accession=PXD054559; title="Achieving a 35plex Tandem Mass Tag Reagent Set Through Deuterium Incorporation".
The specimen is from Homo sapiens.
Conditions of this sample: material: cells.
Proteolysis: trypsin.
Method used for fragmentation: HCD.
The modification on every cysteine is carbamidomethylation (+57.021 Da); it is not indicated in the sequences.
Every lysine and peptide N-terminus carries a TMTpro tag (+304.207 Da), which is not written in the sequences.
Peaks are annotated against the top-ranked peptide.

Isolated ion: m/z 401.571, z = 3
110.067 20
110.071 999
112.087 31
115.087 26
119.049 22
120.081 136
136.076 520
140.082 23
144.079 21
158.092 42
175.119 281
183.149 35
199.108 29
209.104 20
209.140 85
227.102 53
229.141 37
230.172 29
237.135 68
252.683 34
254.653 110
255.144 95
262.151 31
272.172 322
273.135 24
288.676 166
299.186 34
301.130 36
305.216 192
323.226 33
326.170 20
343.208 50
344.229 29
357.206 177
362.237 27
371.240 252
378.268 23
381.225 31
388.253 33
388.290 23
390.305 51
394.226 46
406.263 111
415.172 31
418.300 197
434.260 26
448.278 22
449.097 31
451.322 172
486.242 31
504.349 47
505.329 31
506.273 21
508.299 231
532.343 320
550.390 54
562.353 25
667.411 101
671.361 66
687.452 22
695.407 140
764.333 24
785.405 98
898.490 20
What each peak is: {"imm H": 110.07, "imm R-NH3": 112.09, "imm Y": 136.08, "y1-NH3": 158.09, "y1": 175.12, "int(HV-CO)": 209.14, "int(HV)": 237.14, "y4^2": 254.65, "y2-NH3": 255.14, "y2": 272.17, "int(YH-CO)": 273.14, "int(YH)": 301.13, "whole tag": 305.22, "y3": 371.24, "a1": 390.31, "int(NYH)": 415.17, "b1": 418.30, "a2": 504.35, "y4": 508.30, "b2": 532.34, "a3": 667.41, "y5": 671.36, "b3": 695.41, "y6": 785.41}
Possible sequences:
  LNYHVPR (0.99)
Modified residues: only the fixed ones
Theoretical neutral mass: 1201.6892 Da
Share of listed intensity explained: 71%
Bond coverage: 6 of 6
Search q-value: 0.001
Organism: Homo sapiens
Neutral mass: 1201.691 Da
Order not shown by the fragments: none